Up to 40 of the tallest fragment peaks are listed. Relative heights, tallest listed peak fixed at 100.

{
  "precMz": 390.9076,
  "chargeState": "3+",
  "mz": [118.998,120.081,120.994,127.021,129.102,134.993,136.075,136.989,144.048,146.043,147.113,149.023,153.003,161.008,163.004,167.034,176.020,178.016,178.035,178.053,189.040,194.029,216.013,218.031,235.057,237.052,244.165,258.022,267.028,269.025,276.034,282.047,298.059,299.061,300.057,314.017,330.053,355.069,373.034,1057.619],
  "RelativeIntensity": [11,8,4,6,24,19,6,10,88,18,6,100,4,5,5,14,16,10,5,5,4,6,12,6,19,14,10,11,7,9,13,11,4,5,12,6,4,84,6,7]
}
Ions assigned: y_1 147.11 | y_2 244.17 | y_9 1057.62 | y_1-H2O 129.10
Proposed peptide: ITDLKDLKPK
Chance of being right: 90%
PTMs: none; Elemental formula: C53H95N13O16; Precursor error: -0.9 ppm; Share of listed intensity explained: 8%; Order not fixed by the main ion series: T2-K8

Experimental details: Digestion was done with trypsin. Which instrument? Orbitrap Fusion. Peaks come from MaxQuant's processed lists, in which most multiply charged fragments are given as 1+.